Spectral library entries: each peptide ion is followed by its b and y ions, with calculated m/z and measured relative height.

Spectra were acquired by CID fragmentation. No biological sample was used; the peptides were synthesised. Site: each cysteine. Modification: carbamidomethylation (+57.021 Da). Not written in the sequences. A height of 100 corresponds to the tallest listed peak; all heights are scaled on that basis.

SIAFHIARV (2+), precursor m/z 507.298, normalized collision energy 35
mass=896.510;height=9 [b8] mass=813.473;height=42 [y7] mass=742.436;height=29 [y6] mass=740.409;height=7 [b7] mass=669.372;height=16 [b6]
mass=595.367;height=50 [y5] mass=556.288;height=16 [b5] mass=463.782;height=15 [y8 2+] mass=458.309;height=68 [y4] mass=448.759;height=80 [b8 2+]
mass=419.229;height=8 [b4] mass=407.240;height=100 [y7 2+] mass=371.722;height=28 [y6 2+] mass=370.708;height=2 [b7 2+] mass=345.224;height=29 [y3]
mass=335.190;height=1 [b6 2+] mass=298.187;height=28 [y5 2+] mass=274.187;height=6 [y2] mass=272.160;height=19 [b3] mass=229.658;height=1 [y4 2+]
mass=201.123;height=14 [b2]

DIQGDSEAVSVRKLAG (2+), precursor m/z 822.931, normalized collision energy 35
mass=1416.744;height=3 [y14] mass=1385.702;height=5 [b13] mass=1288.686;height=29 [y13] mass=1257.607;height=9 [b12] mass=1231.664;height=7 [y12]
mass=1116.637;height=46 [y11] mass=1101.506;height=2 [b11] mass=1029.605;height=21 [y10] mass=1002.437;height=3 [b10] mass=915.405;height=18 [b9]
mass=900.562;height=37 [y9] mass=829.525;height=21 [y8] mass=785.415;height=33 [b15 2+] mass=765.418;height=77 [y15 2+] mass=749.897;height=53 [b14 2+]
mass=745.300;height=7 [b7] mass=730.457;height=100 [y7] mass=708.876;height=31 [y14 2+] mass=693.355;height=5 [b13 2+] mass=644.846;height=19 [y13 2+]
mass=643.425;height=14 [y6] mass=629.307;height=2 [b12 2+] mass=616.257;height=8 [b6] mass=558.822;height=20 [y11 2+] mass=544.357;height=26 [y5]
mass=529.225;height=10 [b5] mass=515.306;height=2 [y10 2+] mass=450.785;height=2 [y9 2+] mass=415.266;height=2 [y8 2+] mass=414.198;height=5 [b4]
mass=388.255;height=6 [y4] mass=357.177;height=6 [b3]

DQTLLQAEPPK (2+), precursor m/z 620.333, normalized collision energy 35
mass=996.500;height=28 [b9] mass=899.447;height=94 [b8] mass=895.525;height=11 [y8] mass=782.441;height=30 [y7] mass=770.404;height=11 [b7]
mass=699.367;height=6 [b6] mass=669.357;height=16 [y6] mass=571.309;height=11 [b5] mass=562.819;height=2 [y10 2+] mass=541.298;height=10 [y5]
mass=470.261;height=14 [y4] mass=458.225;height=8 [b4] mass=345.140;height=5 [b3] mass=341.218;height=100 [y3] mass=244.093;height=15 [b2]

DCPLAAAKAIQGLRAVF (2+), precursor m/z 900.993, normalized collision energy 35
mass=1525.921;height=4 [y15] mass=1428.869;height=2 [y14] mass=1315.784;height=15 [y13] mass=1309.693;height=3 [b13] mass=1244.747;height=30 [y12]
mass=1196.609;height=1 [b12] mass=1173.710;height=30 [y11] mass=1139.588;height=6 [b11] mass=1102.673;height=30 [y10] mass=1011.529;height=8 [b10]
mass=974.578;height=45 [y9] mass=903.541;height=6 [y8] mass=843.480;height=100 [y16 2+] mass=827.408;height=7 [b8] mass=818.454;height=43 [b16 2+]
mass=790.457;height=18 [y7] mass=768.919;height=11 [b15 2+] mass=763.464;height=32 [y15 2+] mass=733.401;height=15 [b14 2+] mass=714.938;height=2 [y14 2+]
mass=699.313;height=11 [b7] mass=662.398;height=19 [y6] mass=658.396;height=5 [y13 2+] mass=655.350;height=2 [b13 2+] mass=628.276;height=9 [b6]
mass=622.877;height=2 [y12 2+] mass=605.377;height=4 [y5] mass=587.359;height=1 [y11 2+] mass=557.239;height=8 [b5] mass=492.293;height=8 [y4]
mass=487.793;height=1 [y9 2+] mass=486.202;height=6 [b4] mass=414.208;height=1 [b8 2+] mass=373.118;height=2 [b3] mass=276.065;height=2 [b2]

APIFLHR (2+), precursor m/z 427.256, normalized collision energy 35
mass=782.467;height=2 [y6] mass=685.414;height=32 [y5] mass=679.393;height=8 [b6] mass=572.330;height=61 [y4] mass=542.334;height=6 [b5]
mass=391.737;height=100 [y6 2+] mass=343.211;height=25 [y5 2+] mass=312.178;height=16 [y2] mass=282.181;height=9 [b3] mass=175.119;height=15 [y1]
mass=169.097;height=11 [b2]